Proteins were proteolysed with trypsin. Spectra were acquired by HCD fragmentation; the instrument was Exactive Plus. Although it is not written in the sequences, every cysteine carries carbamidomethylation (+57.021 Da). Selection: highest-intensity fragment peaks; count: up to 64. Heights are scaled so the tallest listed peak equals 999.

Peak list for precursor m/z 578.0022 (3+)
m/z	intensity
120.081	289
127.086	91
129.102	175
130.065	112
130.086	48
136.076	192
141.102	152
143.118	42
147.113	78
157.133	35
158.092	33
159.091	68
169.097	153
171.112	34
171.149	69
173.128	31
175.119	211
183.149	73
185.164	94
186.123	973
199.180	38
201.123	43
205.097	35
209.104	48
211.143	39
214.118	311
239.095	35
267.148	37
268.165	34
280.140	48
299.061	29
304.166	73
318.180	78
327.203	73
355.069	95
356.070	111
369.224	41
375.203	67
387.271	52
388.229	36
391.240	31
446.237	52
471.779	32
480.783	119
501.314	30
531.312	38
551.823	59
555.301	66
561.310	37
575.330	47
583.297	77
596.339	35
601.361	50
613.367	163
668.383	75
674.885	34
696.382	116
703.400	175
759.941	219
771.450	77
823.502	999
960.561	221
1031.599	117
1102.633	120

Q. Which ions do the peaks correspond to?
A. {"175.119": "y1 +R", "387.271": "y3 +VI", "613.367": "y5 +PE", "823.502": "y7 +PI", "960.561": "y8 +H", "480.783": "y8^2+", "1031.599": "y9 +A", "1102.633": "y10 +A", "551.823": "y10^2+", "601.361": "y11^2+ +V", "674.885": "y12^2+ +F", "703.400": "y13^2+ +G", "759.941": "y14^2+ +L", "214.118": "b2 +NV", "327.203": "b3 +L", "158.092": "y1-NH3", "596.339": "y5-NH3", "471.779": "y8-H2O^2+", "186.123": "a2", "143.118": "LG-CO internal", "171.112": "LG internal", "183.149": "PI-CO internal", "205.097": "GF internal", "209.104": "AH internal", "211.143": "PI internal", "280.140": "AAH internal", "304.166": "GFV internal", "318.180": "LGF internal", "375.203": "GFVA internal", "120.081": "Imm-F"}

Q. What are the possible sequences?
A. NVLGFVAAHPIPEVIR (high, 99%)